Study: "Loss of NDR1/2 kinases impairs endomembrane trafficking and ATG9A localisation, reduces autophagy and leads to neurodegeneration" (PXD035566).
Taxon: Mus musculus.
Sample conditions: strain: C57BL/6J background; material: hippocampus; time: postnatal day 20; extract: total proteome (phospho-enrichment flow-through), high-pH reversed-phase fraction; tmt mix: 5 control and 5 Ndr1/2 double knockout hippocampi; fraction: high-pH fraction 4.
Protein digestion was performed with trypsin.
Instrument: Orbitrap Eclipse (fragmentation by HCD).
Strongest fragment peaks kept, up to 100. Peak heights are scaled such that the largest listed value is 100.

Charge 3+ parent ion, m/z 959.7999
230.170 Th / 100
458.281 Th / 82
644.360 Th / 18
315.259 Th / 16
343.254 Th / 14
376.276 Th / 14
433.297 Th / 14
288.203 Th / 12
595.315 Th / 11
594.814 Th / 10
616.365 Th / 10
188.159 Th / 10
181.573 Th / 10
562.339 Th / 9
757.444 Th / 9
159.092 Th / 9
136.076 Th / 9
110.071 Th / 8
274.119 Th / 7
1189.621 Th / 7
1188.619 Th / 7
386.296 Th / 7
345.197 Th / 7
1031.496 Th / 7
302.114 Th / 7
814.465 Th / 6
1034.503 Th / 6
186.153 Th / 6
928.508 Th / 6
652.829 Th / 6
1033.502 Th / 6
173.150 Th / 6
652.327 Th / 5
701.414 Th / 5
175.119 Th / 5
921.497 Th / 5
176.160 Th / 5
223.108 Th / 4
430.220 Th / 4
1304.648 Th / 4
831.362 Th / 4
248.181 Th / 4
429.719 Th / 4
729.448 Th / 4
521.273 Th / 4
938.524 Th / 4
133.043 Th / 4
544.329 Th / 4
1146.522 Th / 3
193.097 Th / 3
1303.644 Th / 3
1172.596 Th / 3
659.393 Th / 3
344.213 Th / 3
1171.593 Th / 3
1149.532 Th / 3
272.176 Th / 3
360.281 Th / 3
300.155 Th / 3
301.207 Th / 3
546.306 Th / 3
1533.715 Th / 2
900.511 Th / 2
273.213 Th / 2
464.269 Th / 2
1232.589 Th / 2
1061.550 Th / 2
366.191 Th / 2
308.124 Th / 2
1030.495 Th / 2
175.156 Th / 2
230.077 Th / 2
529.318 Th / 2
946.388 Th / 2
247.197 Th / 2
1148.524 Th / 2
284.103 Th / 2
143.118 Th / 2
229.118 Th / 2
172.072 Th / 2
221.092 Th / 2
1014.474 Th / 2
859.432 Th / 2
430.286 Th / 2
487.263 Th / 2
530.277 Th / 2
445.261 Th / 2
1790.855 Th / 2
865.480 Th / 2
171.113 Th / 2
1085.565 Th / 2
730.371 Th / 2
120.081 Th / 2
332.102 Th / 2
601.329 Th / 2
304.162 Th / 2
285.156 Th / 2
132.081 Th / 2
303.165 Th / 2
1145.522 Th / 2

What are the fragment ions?
cleaved tag 230.170, b2 458.281, b3 644.360, a1 315.259, b1 343.254, y1 376.276, y2 433.297, y8^2 M+1 595.315, y8^2 594.814, a3 616.365, y3 562.339, b4 757.444, immonium W 159.092, immonium Y 136.076, int. DW-CO 274.119, y8 M+1 1189.621, y8 1188.619, int. DW 302.114, b5 814.465, b6 928.508, y9^2 M+1 652.829, y9^2 652.327, y4-NH3 701.414, y6-NH3 921.497, y9 M+1 1304.648, a4 729.448, y6 938.524, immonium C(cam) 133.043, y3-H2O 544.329, int. YG-CO 193.097, y9 1303.644, y8-NH3 M+1 1172.596, y8-NH3 1171.593, b18-H2O^2 1149.532, a6 900.511, b9 1232.589, int. SYG 308.124, int. ND 230.077, int. LG-CO 143.118, int. GN 172.072, int. YG 221.092, a2 430.286, int. LG 171.113, int. GNC[Carbamidomethyl] 332.102, int. LGN 285.156

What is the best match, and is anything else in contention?
[TMT6plex]-LDWLGNC[Carbamidomethyl]SGLNDDSYGYREGK[TMT6plex], 99%

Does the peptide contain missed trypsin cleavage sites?
After R18; 1 in total.

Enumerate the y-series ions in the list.
y1, y2, y3, y6, y8 and y9.

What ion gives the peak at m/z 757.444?
mz=757.444; ion=b4; description=the first 4 residues (LDWL), charge 1+